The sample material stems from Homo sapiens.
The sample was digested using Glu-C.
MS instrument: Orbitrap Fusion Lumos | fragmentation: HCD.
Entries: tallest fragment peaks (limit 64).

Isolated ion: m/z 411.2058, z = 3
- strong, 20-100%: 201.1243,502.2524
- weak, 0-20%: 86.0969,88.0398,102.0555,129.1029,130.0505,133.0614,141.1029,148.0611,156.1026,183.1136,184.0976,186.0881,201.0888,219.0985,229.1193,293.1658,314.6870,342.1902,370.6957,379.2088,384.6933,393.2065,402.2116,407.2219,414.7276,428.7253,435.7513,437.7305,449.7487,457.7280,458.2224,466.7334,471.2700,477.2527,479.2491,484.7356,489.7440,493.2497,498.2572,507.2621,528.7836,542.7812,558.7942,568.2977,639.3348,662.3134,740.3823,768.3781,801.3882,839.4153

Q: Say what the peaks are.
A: imm L/I 86.0969 | a1 88.0398 | imm E 102.0555 | y1-18 130.0505 | y1 148.0611 | internal AN 186.0881 | y2-18 201.0888 | a2 201.1243 | y2 219.0985 | b2 229.1193 | internal ANR 342.1902 | b7^2 407.2219 | y8-18^2 457.7280 | y8-17^2 458.2224 | y8^2 466.7334 | y9-18^2 493.2497 | b9-18^2 498.2572 | y9^2 502.2524 | b9^2 507.2621 | b10^2 542.7812 | y10^2 558.7942 | y6 662.3134 | y7-17 801.3882

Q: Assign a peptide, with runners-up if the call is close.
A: DIANRSRAEAE
Est. probability: 0.99

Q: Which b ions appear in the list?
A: b2, b7, b9 and b10.

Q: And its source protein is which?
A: Keratin, type II cytoskeletal 75 (KRT75, O95678), residues 329 to 339 (not unique: other genes encoding it, 1).